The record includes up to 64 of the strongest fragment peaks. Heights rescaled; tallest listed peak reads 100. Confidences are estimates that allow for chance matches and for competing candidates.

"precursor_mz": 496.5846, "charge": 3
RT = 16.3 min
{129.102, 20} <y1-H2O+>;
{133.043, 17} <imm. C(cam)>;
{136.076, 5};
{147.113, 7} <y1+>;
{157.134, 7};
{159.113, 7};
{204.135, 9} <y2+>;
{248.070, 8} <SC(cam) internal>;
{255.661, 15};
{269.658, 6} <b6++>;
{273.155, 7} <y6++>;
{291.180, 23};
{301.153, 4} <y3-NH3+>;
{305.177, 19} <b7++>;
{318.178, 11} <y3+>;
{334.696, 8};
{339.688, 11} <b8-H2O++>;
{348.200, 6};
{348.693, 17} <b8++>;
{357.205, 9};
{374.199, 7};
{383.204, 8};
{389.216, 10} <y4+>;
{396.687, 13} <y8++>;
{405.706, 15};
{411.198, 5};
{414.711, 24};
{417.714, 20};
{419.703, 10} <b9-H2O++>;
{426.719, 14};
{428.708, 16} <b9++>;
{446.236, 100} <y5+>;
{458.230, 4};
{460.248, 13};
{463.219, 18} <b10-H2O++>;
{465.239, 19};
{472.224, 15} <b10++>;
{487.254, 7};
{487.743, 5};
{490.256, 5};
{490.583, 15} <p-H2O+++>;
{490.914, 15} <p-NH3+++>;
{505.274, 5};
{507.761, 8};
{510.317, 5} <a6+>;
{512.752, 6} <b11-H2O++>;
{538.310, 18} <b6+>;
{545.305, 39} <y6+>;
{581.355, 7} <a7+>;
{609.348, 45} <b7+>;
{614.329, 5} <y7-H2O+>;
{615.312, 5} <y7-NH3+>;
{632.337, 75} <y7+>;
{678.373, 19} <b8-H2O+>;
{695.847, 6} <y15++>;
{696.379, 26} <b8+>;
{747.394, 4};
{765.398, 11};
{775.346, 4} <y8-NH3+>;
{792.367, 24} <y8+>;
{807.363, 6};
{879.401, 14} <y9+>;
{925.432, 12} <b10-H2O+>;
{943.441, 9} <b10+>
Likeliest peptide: PGRGGLASC(cam)SVGANGK
Probability: 99%
Mass error: +0.6 ppm; Intensity explained: 72%; Precursor neutral mass: 1486.732 Da; Order taken from the database: G2-L6

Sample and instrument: Sample conditions: run type: standard. Fragmentation | HCD. No biological sample was used; the peptides were synthesised.